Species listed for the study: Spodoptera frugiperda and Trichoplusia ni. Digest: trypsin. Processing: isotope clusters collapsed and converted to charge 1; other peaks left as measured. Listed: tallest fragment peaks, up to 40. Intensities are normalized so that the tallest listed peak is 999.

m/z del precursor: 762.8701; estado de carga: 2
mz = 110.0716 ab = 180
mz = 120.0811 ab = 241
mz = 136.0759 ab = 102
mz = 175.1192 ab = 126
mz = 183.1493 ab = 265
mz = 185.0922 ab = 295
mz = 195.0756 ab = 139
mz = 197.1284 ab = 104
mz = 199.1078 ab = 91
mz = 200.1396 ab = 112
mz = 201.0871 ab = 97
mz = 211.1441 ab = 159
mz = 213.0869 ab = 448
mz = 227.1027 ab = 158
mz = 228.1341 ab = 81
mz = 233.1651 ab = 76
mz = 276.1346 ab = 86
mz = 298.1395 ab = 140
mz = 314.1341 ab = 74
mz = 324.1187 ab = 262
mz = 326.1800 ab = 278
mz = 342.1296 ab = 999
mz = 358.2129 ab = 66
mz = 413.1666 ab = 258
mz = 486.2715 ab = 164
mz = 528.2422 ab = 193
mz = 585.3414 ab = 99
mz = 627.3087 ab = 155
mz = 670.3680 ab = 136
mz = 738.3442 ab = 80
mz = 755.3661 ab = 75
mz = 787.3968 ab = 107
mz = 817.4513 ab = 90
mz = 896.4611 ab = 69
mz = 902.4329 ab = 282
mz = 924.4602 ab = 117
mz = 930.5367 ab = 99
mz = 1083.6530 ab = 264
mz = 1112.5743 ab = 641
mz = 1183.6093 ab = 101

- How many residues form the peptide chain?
  Length: 14 residues.

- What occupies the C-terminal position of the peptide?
  That is leucine or isoleucine (L/I).

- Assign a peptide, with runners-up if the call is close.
  DPEAPIFQVSDHGL
ID confidence: very strong, 99%

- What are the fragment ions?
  {"326.1800": "y3+", "528.2422": "y5+", "627.3087": "y6+", "755.3661": "y7+", "902.4329": "y8+", "1112.5743": "y10+", "1183.6093": "y11+", "213.0869": "b2+", "342.1296": "b3+", "413.1666": "b4+", "738.3442": "y7-NH3+", "195.0756": "b2-H2O+", "324.1187": "b3-H2O+", "185.0922": "a2+", "314.1341": "a3+", "183.1493": "int(PI-CO)", "199.1078": "int(PE-CO)", "200.1396": "int(QV-CO)", "201.0871": "int(EA)", "211.1441": "int(PI)", "227.1027": "int(PE)", "228.1341": "int(QV)", "276.1346": "int(FQ)", "298.1395": "int(PEA)", "358.2129": "int(PIF)", "486.2715": "int(PIFQ)", "585.3414": "int(PIFQV)", "110.0716": "imm. H", "120.0811": "imm. F"}

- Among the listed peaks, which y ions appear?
  y3, y5, y6, y7, y8, y10 and y11.